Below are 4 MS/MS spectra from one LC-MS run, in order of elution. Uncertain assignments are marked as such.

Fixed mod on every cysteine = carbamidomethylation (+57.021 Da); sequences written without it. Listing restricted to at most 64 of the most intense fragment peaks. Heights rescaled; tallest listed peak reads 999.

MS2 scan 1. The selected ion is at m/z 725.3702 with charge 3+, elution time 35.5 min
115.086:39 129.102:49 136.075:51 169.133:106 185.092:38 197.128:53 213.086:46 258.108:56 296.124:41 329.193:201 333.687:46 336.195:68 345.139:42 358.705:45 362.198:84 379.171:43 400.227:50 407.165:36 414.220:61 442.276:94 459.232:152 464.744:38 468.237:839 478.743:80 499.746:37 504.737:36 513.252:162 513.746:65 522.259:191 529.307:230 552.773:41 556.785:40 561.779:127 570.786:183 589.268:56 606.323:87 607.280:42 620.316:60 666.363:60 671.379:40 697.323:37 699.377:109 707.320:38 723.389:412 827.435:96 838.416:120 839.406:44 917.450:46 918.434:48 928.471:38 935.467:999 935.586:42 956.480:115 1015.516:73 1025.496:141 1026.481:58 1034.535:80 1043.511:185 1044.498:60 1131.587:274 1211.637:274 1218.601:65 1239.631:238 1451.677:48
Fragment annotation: 329.193 -> y_3 +PGR, 442.276 -> y_4 +L, 529.307 -> y_5 +S, 666.363 -> y_6 +H, 333.687 -> y_6++, 723.389 -> y_7 +G, 362.198 -> y_7++, 838.416 -> y_8 +N(+0.98), 935.467 -> y_9 +P, 468.237 -> y_9++, 1034.535 -> y_10 +V, 1131.587 -> y_11 +P, 400.227 -> b_3 +KRD, 699.377 -> b_6 +EGI, 827.435 -> b_7 +Q, 414.220 -> b_7++, 956.480 -> b_8 +E, 478.743 -> b_8++, 1043.511 -> b_9 +S, 522.259 -> b_9++, 570.786 -> b_10++ +P, 1239.631 -> b_11 +V, 620.316 -> b_11++, 917.450 -> y_9-H2O, 918.434 -> y_9-NH3, 459.232 -> y_9-H2O++, 1025.496 -> b_9-H2O, 1026.481 -> b_9-NH3, 513.252 -> b_9-H2O++, 513.746 -> b_9-NH3++, 561.779 -> b_10-H2O++, 671.379 -> a_6, 1015.516 -> a_9, 1211.637 -> a_11, 169.133 -> internal PV-CO, 185.092 -> internal SP, 197.128 -> internal PV, 213.086 -> internal PN(+0.98), 258.108 -> internal QE, 345.139 -> internal QES, 407.165 -> internal PN(+0.98)GH, 607.280 -> internal PN(+0.98)GHSL
Suggested sequence: KRDEGIQESPVPN(+0.98)GHSLPGR
Posterior probability: 0.99
Lower-ranked matches: none
Modifications: deamidation on N13 | Molecular formula: C91H148N30O32 | Precursor error: +0.5 ppm | Measured neutral mass: 2173.089 Da | Residues the ladder does not order: K1-D3, E4-I6, P18-R20

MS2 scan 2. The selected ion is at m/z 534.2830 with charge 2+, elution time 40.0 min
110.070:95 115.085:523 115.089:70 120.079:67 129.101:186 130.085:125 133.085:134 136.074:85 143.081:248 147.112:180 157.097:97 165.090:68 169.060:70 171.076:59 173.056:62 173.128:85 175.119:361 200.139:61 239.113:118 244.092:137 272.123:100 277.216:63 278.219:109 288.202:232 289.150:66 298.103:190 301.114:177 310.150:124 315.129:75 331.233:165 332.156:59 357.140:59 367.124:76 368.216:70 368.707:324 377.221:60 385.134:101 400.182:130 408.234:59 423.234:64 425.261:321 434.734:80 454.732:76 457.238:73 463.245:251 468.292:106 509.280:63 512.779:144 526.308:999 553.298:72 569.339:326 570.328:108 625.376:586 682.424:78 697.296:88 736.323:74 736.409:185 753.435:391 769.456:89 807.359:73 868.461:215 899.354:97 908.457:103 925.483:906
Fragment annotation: 175.119 -> y_1 +R, 288.202 -> y_2 +I, 425.261 -> y_3 +H, 526.308 -> y_4 +T, 625.376 -> y_5 +V, 753.435 -> y_6 +Q, 377.221 -> y_6++, 868.461 -> y_7 +D, 434.734 -> y_7++, 925.483 -> y_8 +G, 463.245 -> y_8++, 143.081 -> b_1 +(+43.01)-V, 315.129 -> b_3 +GD, 408.234 -> y_3-NH3, 509.280 -> y_4-NH3, 736.409 -> y_6-NH3, 368.216 -> y_6-H2O++, 368.707 -> y_6-NH3++, 908.457 -> y_8-NH3, 454.732 -> y_8-NH3++, 115.085 -> a_1, 173.056 -> internal GD, 239.113 -> internal TH, 244.092 -> internal DQ, 301.114 -> internal GDQ, 400.182 -> internal GDQV, 110.070 -> Imm-H
Suggested sequence: (+43.01)-VGDQVTHIR
Posterior probability: 0.99
Lower-ranked matches: none
Modifications: carbamylation on the N-terminus | Molecular formula: C44H74N16O15 | Precursor error: -0.5 ppm | Measured neutral mass: 1066.551 Da | Residues the ladder does not order: none

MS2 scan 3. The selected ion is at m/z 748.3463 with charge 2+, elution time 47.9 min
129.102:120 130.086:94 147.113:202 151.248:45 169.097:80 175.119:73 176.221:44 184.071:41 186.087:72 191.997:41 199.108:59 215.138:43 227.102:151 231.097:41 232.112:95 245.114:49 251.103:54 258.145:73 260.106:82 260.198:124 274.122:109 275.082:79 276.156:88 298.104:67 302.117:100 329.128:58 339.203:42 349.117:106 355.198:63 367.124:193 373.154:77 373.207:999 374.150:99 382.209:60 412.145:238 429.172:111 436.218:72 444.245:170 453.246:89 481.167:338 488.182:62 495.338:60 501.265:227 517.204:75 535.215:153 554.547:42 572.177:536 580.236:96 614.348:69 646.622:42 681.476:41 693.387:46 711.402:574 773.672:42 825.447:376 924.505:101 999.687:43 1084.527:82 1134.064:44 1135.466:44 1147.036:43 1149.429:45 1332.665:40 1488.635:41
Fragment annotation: 147.113 -> y_1 +K, 276.156 -> y_2 +E, 373.207 -> y_3 +P, 444.245 -> y_4 +A, 501.265 -> y_5 +G, 614.348 -> y_6 +L, 711.402 -> y_7 +P, 825.447 -> y_8 +N, 924.505 -> y_9 +V, 298.104 -> b_3 +(-17.03)-QDA, 412.145 -> b_4 +N, 572.177 -> b_5 +C, 129.102 -> y_1-H2O, 130.086 -> y_1-NH3, 258.145 -> y_2-H2O, 355.198 -> y_3-H2O, 693.387 -> y_7-H2O, 169.097 -> internal AP, 186.087 -> internal AN, 199.108 -> internal PE-CO, 227.102 -> internal PE, 232.112 -> internal CV-CO, 260.106 -> internal CV, 275.082 -> internal NC, 339.203 -> internal PLGA, 374.150 -> internal NCV, 382.209 -> internal NPLG
Suggested sequence: (-17.03)-QDANCVNPLGAPEK
Posterior probability: 0.99
Lower-ranked matches: none
Modifications: cyclisation to pyroglutamate on the N-terminus | Molecular formula: C62H98N18O23S | Precursor error: +0.5 ppm | Measured neutral mass: 1494.678 Da | Residues the ladder does not order: Q1-A3

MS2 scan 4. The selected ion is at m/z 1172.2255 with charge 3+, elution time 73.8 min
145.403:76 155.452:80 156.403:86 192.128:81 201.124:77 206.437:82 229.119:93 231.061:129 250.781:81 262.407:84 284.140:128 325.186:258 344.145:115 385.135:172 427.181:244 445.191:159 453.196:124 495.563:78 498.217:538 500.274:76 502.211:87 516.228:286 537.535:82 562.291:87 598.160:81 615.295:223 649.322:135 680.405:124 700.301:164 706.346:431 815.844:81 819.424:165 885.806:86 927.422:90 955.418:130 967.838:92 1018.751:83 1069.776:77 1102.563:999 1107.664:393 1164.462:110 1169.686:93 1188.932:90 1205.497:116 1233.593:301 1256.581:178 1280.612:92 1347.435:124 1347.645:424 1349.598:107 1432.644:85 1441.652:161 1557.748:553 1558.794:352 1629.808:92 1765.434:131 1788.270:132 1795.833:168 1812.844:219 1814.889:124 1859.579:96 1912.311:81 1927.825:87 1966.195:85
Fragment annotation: 562.291 -> y_5, 649.322 -> y_6 +S, 706.346 -> y_7 +G, 819.424 -> y_8 +L, 1102.563 -> y_10 +PW, 1233.593 -> y_11 +M, 1347.645 -> y_12 +N, 1256.581 -> y_23++, 231.061 -> b_2 +DD, 344.145 -> b_3 +L, 445.191 -> b_4 +T, 516.228 -> b_5 +A, 615.295 -> b_6 +V, 1441.652 -> y_27-H2O++, 427.181 -> b_4-H2O, 498.217 -> b_5-H2O, 201.124 -> internal DL-CO, 229.119 -> internal DL, 284.140 -> internal PW, 325.186 -> internal PIN, 700.301 -> internal PYTHSN
Suggested sequence: DDLTAVQ(+0.98)GTTPYTHSNPGTPINMPWLGSTQTGR
Posterior probability: 0.45
Lower-ranked matches: DDLTAVQGTTPYTHSNPGTPINMPWLGSTQTGR selected as M+1 [0.35]; DDLTAVQGTTPYTHSN(+0.98)PGTPINMPWLGSTQTGR [0.05]
Measured neutral mass: 3513.655 Da

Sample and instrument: Sample species: Homo sapiens. Sample conditions: clinical group: histologically normal; time: adult; material: B cells; extract: basic reversed-phase peptide fractionation; method: basic reversed-phase fractionation, LTQ Orbitrap Elite; fraction: 22. Protein cleavage by trypsin. Which fragmentation method? HCD.